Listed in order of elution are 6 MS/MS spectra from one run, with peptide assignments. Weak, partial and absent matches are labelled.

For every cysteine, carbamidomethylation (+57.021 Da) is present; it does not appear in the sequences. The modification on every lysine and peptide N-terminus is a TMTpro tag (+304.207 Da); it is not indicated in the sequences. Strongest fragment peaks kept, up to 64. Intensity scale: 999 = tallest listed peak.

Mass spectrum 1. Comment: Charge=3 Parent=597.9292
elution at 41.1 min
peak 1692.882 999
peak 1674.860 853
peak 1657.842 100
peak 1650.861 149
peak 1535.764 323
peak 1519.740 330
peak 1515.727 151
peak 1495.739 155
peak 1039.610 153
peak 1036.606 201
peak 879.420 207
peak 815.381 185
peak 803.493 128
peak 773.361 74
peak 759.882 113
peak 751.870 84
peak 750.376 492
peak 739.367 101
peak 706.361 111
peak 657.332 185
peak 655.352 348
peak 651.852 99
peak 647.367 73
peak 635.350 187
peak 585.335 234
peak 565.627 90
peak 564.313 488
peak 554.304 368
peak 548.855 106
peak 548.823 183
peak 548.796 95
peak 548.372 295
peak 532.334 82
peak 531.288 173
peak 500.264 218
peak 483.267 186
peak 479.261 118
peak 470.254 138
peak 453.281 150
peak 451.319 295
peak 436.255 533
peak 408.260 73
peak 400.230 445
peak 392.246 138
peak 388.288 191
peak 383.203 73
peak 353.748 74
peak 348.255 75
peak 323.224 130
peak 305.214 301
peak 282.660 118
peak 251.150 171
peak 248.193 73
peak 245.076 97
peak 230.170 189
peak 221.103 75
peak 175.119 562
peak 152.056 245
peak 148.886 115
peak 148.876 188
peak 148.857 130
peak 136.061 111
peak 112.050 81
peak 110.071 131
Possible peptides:
- MQADECTAT[Phospho]PQR - very high, 99%
Molecular formula: C62[13C]7H116N19[15N]2O28PS2 | Calculated monoisotopic mass: 1790.7653 Da | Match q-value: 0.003 | Specificity: one end was not made by the enzyme
Fragment matches:
peak 1692.882 999 unassigned
peak 1674.860 853 unassigned
peak 1657.842 100 unassigned
peak 1650.861 149 unassigned
peak 1535.764 323 unassigned
peak 1519.740 330 unassigned
peak 1515.727 151 unassigned
peak 1495.739 155 unassigned
peak 1039.610 153 unassigned
peak 1036.606 201 unassigned
peak 879.420 207 b5
peak 815.381 185 y7-H3PO4
peak 803.493 128 unassigned
peak 773.361 74 unassigned
peak 759.882 113 unassigned
peak 751.870 84 unassigned
peak 750.376 492 b4
peak 739.367 101 unassigned
peak 706.361 111 unassigned
peak 657.332 185 unassigned
peak 655.352 348 y6-H3PO4
peak 651.852 99 unassigned
peak 647.367 73 unassigned
peak 635.350 187 b3
peak 585.335 234 unassigned
peak 565.627 90 unassigned
peak 564.313 488 b2
peak 554.304 368 y5-H3PO4
peak 548.855 106 unassigned
peak 548.823 183 unassigned
peak 548.796 95 unassigned
peak 548.372 295 unassigned
peak 532.334 82 unassigned
peak 531.288 173 unassigned
peak 500.264 218 unassigned
peak 483.267 186 y4-H3PO4
peak 479.261 118 unassigned
peak 470.254 138 unassigned
peak 453.281 150 unassigned
peak 451.319 295 unassigned
peak 436.255 533 b1
peak 408.260 73 a1
peak 400.230 445 y3
peak 392.246 138 unassigned
peak 388.288 191 unassigned
peak 383.203 73 y3-NH3
peak 353.748 74 unassigned
peak 348.255 75 unassigned
peak 323.224 130 unassigned
peak 305.214 301 tag ion
peak 282.660 118 unassigned
peak 251.150 171 unassigned
peak 248.193 73 unassigned
peak 245.076 97 unassigned
peak 230.170 189 unassigned
peak 221.103 75 unassigned
peak 175.119 562 y1
peak 152.056 245 unassigned
peak 148.886 115 unassigned
peak 148.876 188 unassigned
peak 148.857 130 unassigned
peak 136.061 111 unassigned
peak 112.050 81 unassigned
peak 110.071 131 unassigned

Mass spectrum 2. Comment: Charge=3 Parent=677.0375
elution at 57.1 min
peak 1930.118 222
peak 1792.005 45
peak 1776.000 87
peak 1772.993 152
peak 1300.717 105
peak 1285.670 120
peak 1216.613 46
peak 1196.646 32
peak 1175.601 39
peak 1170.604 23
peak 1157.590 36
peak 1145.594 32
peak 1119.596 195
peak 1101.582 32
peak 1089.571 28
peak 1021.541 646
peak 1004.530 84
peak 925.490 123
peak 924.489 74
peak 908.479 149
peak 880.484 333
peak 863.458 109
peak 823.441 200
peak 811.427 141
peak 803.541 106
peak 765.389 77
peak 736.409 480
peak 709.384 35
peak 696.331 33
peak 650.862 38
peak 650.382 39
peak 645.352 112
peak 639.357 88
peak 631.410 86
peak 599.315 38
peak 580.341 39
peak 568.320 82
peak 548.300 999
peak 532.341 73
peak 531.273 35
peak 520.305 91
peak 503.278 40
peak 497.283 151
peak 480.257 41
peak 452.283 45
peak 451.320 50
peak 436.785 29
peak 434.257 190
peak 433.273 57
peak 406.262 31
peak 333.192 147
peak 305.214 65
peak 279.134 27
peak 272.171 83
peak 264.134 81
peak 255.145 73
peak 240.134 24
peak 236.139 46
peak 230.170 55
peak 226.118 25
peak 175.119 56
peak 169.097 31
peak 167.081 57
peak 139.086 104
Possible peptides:
- QVVPESDS[Phospho]PVKR - moderate, 80%
Fragment matches:
peak 1930.118 222 unassigned
peak 1792.005 45 unassigned
peak 1776.000 87 unassigned
peak 1772.993 152 unassigned
peak 1300.717 105 y9-H3PO4
peak 1285.670 120 unassigned
peak 1216.613 46 unassigned
peak 1196.646 32 unassigned
peak 1175.601 39 unassigned
peak 1170.604 23 unassigned
peak 1157.590 36 unassigned
peak 1145.594 32 unassigned
peak 1119.596 195 unassigned
peak 1101.582 32 unassigned
peak 1089.571 28 unassigned
peak 1021.541 646 unassigned
peak 1004.530 84 unassigned
peak 925.490 123 unassigned
peak 924.489 74 unassigned
peak 908.479 149 unassigned
peak 880.484 333 unassigned
peak 863.458 109 unassigned
peak 823.441 200 unassigned
peak 811.427 141 unassigned
peak 803.541 106 y4
peak 765.389 77 unassigned
peak 736.409 480 unassigned
peak 709.384 35 unassigned
peak 696.331 33 unassigned
peak 650.862 38 y9-H3PO4^2
peak 650.382 39 unassigned
peak 645.352 112 unassigned
peak 639.357 88 unassigned
peak 631.410 86 b3
peak 599.315 38 unassigned
peak 580.341 39 unassigned
peak 568.320 82 unassigned
peak 548.300 999 unassigned
peak 532.341 73 b2
peak 531.273 35 unassigned
peak 520.305 91 unassigned
peak 503.278 40 unassigned
peak 497.283 151 unassigned
peak 480.257 41 unassigned
peak 452.283 45 unassigned
peak 451.320 50 unassigned
peak 436.785 29 y5-H3PO4^2
peak 434.257 190 unassigned
peak 433.273 57 b1
peak 406.262 31 unassigned
peak 333.192 147 unassigned
peak 305.214 65 tag ion
peak 279.134 27 unassigned
peak 272.171 83 unassigned
peak 264.134 81 unassigned
peak 255.145 73 unassigned
peak 240.134 24 unassigned
peak 236.139 46 unassigned
peak 230.170 55 unassigned
peak 226.118 25 unassigned
peak 175.119 56 y1
peak 169.097 31 unassigned
peak 167.081 57 unassigned
peak 139.086 104 unassigned

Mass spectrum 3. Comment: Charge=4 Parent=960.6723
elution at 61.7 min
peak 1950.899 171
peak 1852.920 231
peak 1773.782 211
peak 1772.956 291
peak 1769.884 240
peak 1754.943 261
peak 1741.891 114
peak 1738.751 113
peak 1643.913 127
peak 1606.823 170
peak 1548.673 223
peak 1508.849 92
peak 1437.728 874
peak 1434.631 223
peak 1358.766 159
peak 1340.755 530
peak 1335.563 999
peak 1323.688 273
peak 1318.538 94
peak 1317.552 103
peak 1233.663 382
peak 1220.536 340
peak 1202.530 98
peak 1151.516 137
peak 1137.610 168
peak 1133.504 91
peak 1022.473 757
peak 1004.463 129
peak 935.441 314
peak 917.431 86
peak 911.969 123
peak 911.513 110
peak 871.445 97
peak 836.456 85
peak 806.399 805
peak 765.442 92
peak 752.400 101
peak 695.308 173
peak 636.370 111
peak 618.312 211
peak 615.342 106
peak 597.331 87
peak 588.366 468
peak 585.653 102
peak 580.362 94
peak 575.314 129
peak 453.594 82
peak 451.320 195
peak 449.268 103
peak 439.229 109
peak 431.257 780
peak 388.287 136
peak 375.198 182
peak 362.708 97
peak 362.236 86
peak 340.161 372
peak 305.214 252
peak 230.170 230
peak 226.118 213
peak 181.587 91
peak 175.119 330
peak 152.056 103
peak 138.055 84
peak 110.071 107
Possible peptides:
- GS[Phospho]PSHSKS[Phospho]PAYTPQNVDS[Phospho]ESESGSSIAER - moderate, 80%
- GSPS[Phospho]HSKS[Phospho]PAYTPQNVDS[Phospho]ESESGSSIAER - very low, 10%
Fragment matches, taking the likeliest candidate:
peak 1950.899 171 b12-H2O
peak 1852.920 231 unassigned
peak 1773.782 211 y17-H3PO4
peak 1772.956 291 unassigned
peak 1769.884 240 b11-H3PO4
peak 1754.943 261 unassigned
peak 1741.891 114 unassigned
peak 1738.751 113 unassigned
peak 1643.913 127 unassigned
peak 1606.823 170 b10-H3PO4
peak 1548.673 223 y15-H3PO4
peak 1508.849 92 unassigned
peak 1437.728 874 unassigned
peak 1434.631 223 y14-H3PO4
peak 1358.766 159 unassigned
peak 1340.755 530 unassigned
peak 1335.563 999 y13-H3PO4
peak 1323.688 273 unassigned
peak 1318.538 94 unassigned
peak 1317.552 103 unassigned
peak 1233.663 382 unassigned
peak 1220.536 340 y12-H3PO4
peak 1202.530 98 unassigned
peak 1151.516 137 y11
peak 1137.610 168 unassigned
peak 1133.504 91 y11-H2O
peak 1022.473 757 y10
peak 1004.463 129 y10-H2O
peak 935.441 314 y9
peak 917.431 86 y9-H2O
peak 911.969 123 unassigned
peak 911.513 110 unassigned
peak 871.445 97 unassigned
peak 836.456 85 unassigned
peak 806.399 805 y8
peak 765.442 92 unassigned
peak 752.400 101 b5-H3PO4
peak 695.308 173 b4-H2O
peak 636.370 111 b7-H3PO4^2
peak 618.312 211 unassigned
peak 615.342 106 b4-H3PO4
peak 597.331 87 unassigned
peak 588.366 468 unassigned
peak 585.653 102 unassigned
peak 580.362 94 unassigned
peak 575.314 129 y5
peak 453.594 82 unassigned
peak 451.320 195 unassigned
peak 449.268 103 unassigned
peak 439.229 109 internal PQNV
peak 431.257 780 b2-H3PO4
peak 388.287 136 unassigned
peak 375.198 182 y3
peak 362.708 97 unassigned
peak 362.236 86 b1
peak 340.161 372 internal PQN
peak 305.214 252 tag ion
peak 230.170 230 unassigned
peak 226.118 213 internal PQ
peak 181.587 91 unassigned
peak 175.119 330 y1
peak 152.056 103 unassigned
peak 138.055 84 unassigned
peak 110.071 107 imm H

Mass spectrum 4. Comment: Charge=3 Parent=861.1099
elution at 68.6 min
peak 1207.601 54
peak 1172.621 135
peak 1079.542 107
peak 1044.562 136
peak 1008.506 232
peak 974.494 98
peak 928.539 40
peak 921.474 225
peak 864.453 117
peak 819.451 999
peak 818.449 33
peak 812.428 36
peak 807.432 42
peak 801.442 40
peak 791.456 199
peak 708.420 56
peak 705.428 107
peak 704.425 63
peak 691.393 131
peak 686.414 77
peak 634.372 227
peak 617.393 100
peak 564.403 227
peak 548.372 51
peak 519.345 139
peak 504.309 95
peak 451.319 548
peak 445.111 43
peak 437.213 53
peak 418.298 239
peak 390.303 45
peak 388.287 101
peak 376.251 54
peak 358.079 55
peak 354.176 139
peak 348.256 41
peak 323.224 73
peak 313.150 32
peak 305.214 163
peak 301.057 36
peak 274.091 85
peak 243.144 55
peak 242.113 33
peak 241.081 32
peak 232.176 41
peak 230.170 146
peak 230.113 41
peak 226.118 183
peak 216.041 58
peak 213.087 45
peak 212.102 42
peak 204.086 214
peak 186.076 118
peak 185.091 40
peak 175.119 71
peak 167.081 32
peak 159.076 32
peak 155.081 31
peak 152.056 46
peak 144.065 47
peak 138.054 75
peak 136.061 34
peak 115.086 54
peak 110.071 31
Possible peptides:
- ITN[Deamidated]GQPQQTTGAASGGY[Phospho]IK - high, 90%
Molecular formula: C96[13C]14H180N25[15N]4O39P | Calculated monoisotopic mass: 2580.3082 Da
Fragment matches:
peak 1207.601 54 y9
peak 1172.621 135 b8
peak 1079.542 107 y7
peak 1044.562 136 b7
peak 1008.506 232 y6
peak 974.494 98 unassigned
peak 928.539 40 unassigned
peak 921.474 225 y5
peak 864.453 117 y4
peak 819.451 999 b5
peak 818.449 33 unassigned
peak 812.428 36 unassigned
peak 807.432 42 y3
peak 801.442 40 b5-H2O
peak 791.456 199 a5
peak 708.420 56 unassigned
peak 705.428 107 unassigned
peak 704.425 63 unassigned
peak 691.393 131 b4
peak 686.414 77 unassigned
peak 634.372 227 b3
peak 617.393 100 unassigned
peak 564.403 227 y2
peak 548.372 51 unassigned
peak 519.345 139 b2
peak 504.309 95 unassigned
peak 451.319 548 y1
peak 445.111 43 internal SGGY[Phospho]
peak 437.213 53 unassigned
peak 418.298 239 b1
peak 390.303 45 a1
peak 388.287 101 unassigned
peak 376.251 54 unassigned
peak 358.079 55 internal GGY[Phospho]
peak 354.176 139 internal QPQ
peak 348.256 41 unassigned
peak 323.224 73 unassigned
peak 313.150 32 unassigned
peak 305.214 163 tag ion
peak 301.057 36 internal GY[Phospho]
peak 274.091 85 unassigned
peak 243.144 55 unassigned
peak 242.113 33 unassigned
peak 241.081 32 unassigned
peak 232.176 41 unassigned
peak 230.170 146 unassigned
peak 230.113 41 internal QT
peak 226.118 183 internal QP
peak 216.041 58 imm Y(ph)
peak 213.087 45 unassigned
peak 212.102 42 internal QT-H2O
peak 204.086 214 unassigned
peak 186.076 118 unassigned
peak 185.091 40 unassigned
peak 175.119 71 unassigned
peak 167.081 32 unassigned
peak 159.076 32 internal TG
peak 155.081 31 unassigned
peak 152.056 46 unassigned
peak 144.065 47 unassigned
peak 138.054 75 unassigned
peak 136.061 34 unassigned
peak 115.086 54 unassigned
peak 110.071 31 unassigned

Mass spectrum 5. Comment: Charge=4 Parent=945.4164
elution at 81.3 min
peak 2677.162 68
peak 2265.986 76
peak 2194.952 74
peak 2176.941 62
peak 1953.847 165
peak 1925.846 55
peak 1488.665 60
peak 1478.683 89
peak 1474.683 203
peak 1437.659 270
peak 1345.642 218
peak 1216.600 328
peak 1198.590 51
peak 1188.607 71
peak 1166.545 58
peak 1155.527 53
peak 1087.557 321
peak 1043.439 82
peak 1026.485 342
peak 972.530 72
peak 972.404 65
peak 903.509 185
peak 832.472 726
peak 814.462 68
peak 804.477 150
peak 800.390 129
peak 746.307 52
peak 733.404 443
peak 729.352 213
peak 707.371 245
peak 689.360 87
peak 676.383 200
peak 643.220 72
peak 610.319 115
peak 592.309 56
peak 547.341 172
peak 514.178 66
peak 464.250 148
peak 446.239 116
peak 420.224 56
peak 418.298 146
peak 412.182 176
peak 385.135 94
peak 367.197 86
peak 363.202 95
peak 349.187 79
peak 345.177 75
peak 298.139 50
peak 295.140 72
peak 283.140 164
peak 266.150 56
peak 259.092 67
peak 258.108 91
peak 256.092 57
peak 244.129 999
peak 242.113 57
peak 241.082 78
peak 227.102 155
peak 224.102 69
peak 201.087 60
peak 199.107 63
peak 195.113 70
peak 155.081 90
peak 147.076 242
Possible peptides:
- LM[Oxidation]EVLYASDEQEGQTEEPEAEEQAHDQQPQ - low, 50%
Fragment matches:
peak 2677.162 68 unassigned
peak 2265.986 76 unassigned
peak 2194.952 74 unassigned
peak 2176.941 62 unassigned
peak 1953.847 165 unassigned
peak 1925.846 55 unassigned
peak 1488.665 60 y13-H2O
peak 1478.683 89 unassigned
peak 1474.683 203 unassigned
peak 1437.659 270 unassigned
peak 1345.642 218 unassigned
peak 1216.600 328 unassigned
peak 1198.590 51 unassigned
peak 1188.607 71 unassigned
peak 1166.545 58 unassigned
peak 1155.527 53 unassigned
peak 1087.557 321 unassigned
peak 1043.439 82 unassigned
peak 1026.485 342 unassigned
peak 972.530 72 unassigned
peak 972.404 65 unassigned
peak 903.509 185 unassigned
peak 832.472 726 unassigned
peak 814.462 68 unassigned
peak 804.477 150 unassigned
peak 800.390 129 unassigned
peak 746.307 52 unassigned
peak 733.404 443 unassigned
peak 729.352 213 unassigned
peak 707.371 245 unassigned
peak 689.360 87 unassigned
peak 676.383 200 unassigned
peak 643.220 72 unassigned
peak 610.319 115 unassigned
peak 592.309 56 unassigned
peak 547.341 172 unassigned
peak 514.178 66 unassigned
peak 464.250 148 unassigned
peak 446.239 116 unassigned
peak 420.224 56 unassigned
peak 418.298 146 b1
peak 412.182 176 y7^2
peak 385.135 94 unassigned
peak 367.197 86 unassigned
peak 363.202 95 unassigned
peak 349.187 79 unassigned
peak 345.177 75 unassigned
peak 298.139 50 unassigned
peak 295.140 72 unassigned
peak 283.140 164 unassigned
peak 266.150 56 unassigned
peak 259.092 67 unassigned
peak 258.108 91 unassigned
peak 256.092 57 unassigned
peak 244.129 999 y2
peak 242.113 57 unassigned
peak 241.082 78 unassigned
peak 227.102 155 y2-NH3
peak 224.102 69 unassigned
peak 201.087 60 unassigned
peak 199.107 63 unassigned
peak 195.113 70 unassigned
peak 155.081 90 unassigned
peak 147.076 242 y1

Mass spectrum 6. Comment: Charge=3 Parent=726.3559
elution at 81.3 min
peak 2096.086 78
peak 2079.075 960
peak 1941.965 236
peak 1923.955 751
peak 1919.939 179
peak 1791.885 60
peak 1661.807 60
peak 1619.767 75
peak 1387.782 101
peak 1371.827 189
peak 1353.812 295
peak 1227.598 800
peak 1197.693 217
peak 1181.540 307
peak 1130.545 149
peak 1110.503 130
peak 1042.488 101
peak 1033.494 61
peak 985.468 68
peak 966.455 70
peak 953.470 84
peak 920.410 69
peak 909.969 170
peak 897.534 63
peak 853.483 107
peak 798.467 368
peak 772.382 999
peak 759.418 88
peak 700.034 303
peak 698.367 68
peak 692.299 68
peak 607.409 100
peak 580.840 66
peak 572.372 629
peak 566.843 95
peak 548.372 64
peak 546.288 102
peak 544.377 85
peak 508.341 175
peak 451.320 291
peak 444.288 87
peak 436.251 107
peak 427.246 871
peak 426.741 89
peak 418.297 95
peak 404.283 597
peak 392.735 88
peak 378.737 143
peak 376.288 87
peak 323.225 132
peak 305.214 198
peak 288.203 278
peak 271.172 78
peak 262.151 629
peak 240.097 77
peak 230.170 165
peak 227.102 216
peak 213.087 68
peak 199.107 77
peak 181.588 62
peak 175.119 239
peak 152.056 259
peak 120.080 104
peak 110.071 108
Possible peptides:
- VPAPEVAS[Phospho]GPDPEEEIR at M+1 - very high, 99%
Molecular formula: C85[13C]7H148N21[15N]2O35P | Calculated monoisotopic mass: 2175.0421 Da | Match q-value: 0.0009
Fragment matches:
peak 2096.086 78 unassigned
peak 2079.075 960 unassigned
peak 1941.965 236 unassigned
peak 1923.955 751 unassigned
peak 1919.939 179 unassigned
peak 1791.885 60 unassigned
peak 1661.807 60 unassigned
peak 1619.767 75 unassigned
peak 1387.782 101 unassigned
peak 1371.827 189 unassigned
peak 1353.812 295 unassigned
peak 1227.598 800 unassigned
peak 1197.693 217 unassigned
peak 1181.540 307 y11-H3PO4
peak 1130.545 149 unassigned
peak 1110.503 130 y10-H3PO4
peak 1042.488 101 unassigned
peak 1033.494 61 unassigned
peak 985.468 68 unassigned
peak 966.455 70 y8-H2O
peak 953.470 84 unassigned
peak 920.410 69 unassigned
peak 909.969 170 unassigned
peak 897.534 63 b6
peak 853.483 107 unassigned
peak 798.467 368 b5
peak 772.382 999 y6
peak 759.418 88 unassigned
peak 700.034 303 unassigned
peak 698.367 68 unassigned
peak 692.299 68 unassigned
peak 607.409 100 unassigned
peak 580.840 66 unassigned
peak 572.372 629 b3
peak 566.843 95 unassigned
peak 548.372 64 unassigned
peak 546.288 102 y4
peak 544.377 85 a3
peak 508.341 175 unassigned
peak 451.320 291 unassigned
peak 444.288 87 unassigned
peak 436.251 107 unassigned
peak 427.246 871 unassigned
peak 426.741 89 unassigned
peak 418.297 95 unassigned
peak 404.283 597 b1
peak 392.735 88 unassigned
peak 378.737 143 unassigned
peak 376.288 87 a1
peak 323.225 132 unassigned
peak 305.214 198 tag ion
peak 288.203 278 y2
peak 271.172 78 unassigned
peak 262.151 629 unassigned
peak 240.097 77 unassigned
peak 230.170 165 unassigned
peak 227.102 216 unassigned
peak 213.087 68 unassigned
peak 199.107 77 unassigned
peak 181.588 62 unassigned
peak 175.119 239 y1
peak 152.056 259 unassigned
peak 120.080 104 unassigned
peak 110.071 108 unassigned

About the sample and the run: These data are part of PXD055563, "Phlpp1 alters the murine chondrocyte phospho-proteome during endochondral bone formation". The sample was obtained from Mus musculus. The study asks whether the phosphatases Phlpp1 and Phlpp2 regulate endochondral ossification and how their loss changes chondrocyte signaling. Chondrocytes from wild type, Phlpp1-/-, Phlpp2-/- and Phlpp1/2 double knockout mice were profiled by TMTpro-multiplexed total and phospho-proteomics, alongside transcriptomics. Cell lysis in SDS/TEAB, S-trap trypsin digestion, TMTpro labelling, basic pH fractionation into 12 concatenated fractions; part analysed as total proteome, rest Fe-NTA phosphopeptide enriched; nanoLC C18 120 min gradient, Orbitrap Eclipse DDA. Sample conditions: material: chondrocytes; extract: phosphopeptide enriched (Fe-NTA); fraction: 08. Digestion enzyme: trypsin.